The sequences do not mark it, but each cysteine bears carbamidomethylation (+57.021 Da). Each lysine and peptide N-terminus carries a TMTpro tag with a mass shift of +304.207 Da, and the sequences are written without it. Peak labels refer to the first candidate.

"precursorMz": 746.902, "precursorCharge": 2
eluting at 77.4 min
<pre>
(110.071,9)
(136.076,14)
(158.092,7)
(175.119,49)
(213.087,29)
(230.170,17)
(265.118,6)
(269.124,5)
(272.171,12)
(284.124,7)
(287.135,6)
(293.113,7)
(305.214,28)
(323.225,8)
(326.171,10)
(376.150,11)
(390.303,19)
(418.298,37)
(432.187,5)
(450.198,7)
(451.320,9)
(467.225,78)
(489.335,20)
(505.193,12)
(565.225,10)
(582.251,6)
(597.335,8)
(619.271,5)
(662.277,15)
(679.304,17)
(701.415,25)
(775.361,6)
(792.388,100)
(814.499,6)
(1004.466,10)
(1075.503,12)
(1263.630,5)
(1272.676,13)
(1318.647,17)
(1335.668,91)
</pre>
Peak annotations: 175.119 = y1 +R, 467.225 = y3 +YE, 582.251 = y4 +D, 679.304 = y5 +P, 792.388 = y6 +L, 1004.466 = y8 +PD, 1075.503 = y9 +A, 418.298 = b1 +I, 489.335 = b2 +A, 701.415 = b4 +PD, 814.499 = b5 +L, 158.092 = y1-NH3, 287.135 = y2-NH3, 450.198 = y3-NH3, 565.225 = y4-NH3, 662.277 = y5-NH3, 775.361 = y6-NH3, 390.303 = a1, 213.087 = int(PD), 265.118 = int(YE-CO), 284.124 = int(APD), 293.113 = int(YE), 326.171 = int(PDL), 376.150 = int(PDY), 505.193 = int(PDYE), 136.076 = immonium Y, 305.214 = cleaved tag
Possible sequences:
- IAPDLPDYER (confidence 0.99)
Elemental formula: C61[13C]7H106N14[15N]2O21; Calculated mass: 1491.7894 Da; Cleavages seen: 7 of 9; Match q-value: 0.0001; Protein: DISP complex protein LRCH3 (Lrch3, Q8BVU0); Protein positions: 279-288; Organism: Mus musculus

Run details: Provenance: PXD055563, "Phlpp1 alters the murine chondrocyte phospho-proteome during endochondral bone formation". This one is from Mus musculus. Recorded for this sample: material: chondrocytes; extract: total protein (unenriched); fraction: 07. Peptides were generated by digestion with trypsin. Instrument = Orbitrap Fusion Lumos.